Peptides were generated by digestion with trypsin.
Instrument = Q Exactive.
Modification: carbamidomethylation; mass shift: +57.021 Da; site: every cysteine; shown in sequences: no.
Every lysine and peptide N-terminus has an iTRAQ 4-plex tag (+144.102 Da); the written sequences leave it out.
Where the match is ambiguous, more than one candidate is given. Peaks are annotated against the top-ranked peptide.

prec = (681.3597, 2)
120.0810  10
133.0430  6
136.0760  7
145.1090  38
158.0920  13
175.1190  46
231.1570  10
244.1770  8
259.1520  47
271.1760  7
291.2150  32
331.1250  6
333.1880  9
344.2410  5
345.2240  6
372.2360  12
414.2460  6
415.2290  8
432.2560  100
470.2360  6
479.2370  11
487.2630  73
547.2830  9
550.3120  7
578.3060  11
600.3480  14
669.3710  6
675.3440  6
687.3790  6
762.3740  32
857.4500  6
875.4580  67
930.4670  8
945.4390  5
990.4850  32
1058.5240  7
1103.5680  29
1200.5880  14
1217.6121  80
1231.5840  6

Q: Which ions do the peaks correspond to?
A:
m/z 175.1190: y1 +R
m/z 345.2240: y3 +GL
m/z 432.2560: y4 +S
m/z 547.2830: y5 +D
m/z 675.3440: y6 +Q
m/z 762.3740: y7 +S
m/z 875.4580: y8 +L
m/z 990.4850: y9 +D
m/z 1103.5680: y10 +L
m/z 259.1520: b1 +N
m/z 372.2360: b2 +L
m/z 487.2630: b3 +D
m/z 600.3480: b4 +L
m/z 687.3790: b5 +S
m/z 930.4670: b7 +QD
m/z 158.0920: y1-NH3
m/z 271.1760: y2-NH3
m/z 414.2460: y4-H2O
m/z 415.2290: y4-NH3
m/z 857.4500: y8-H2O
m/z 470.2360: b3-NH3
m/z 669.3710: b5-H2O
m/z 231.1570: a1
m/z 344.2410: a2
m/z 331.1250: internal SQD
m/z 145.1090: whole tag

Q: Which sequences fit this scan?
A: NLDLSQDSGLR
P(correct): 99%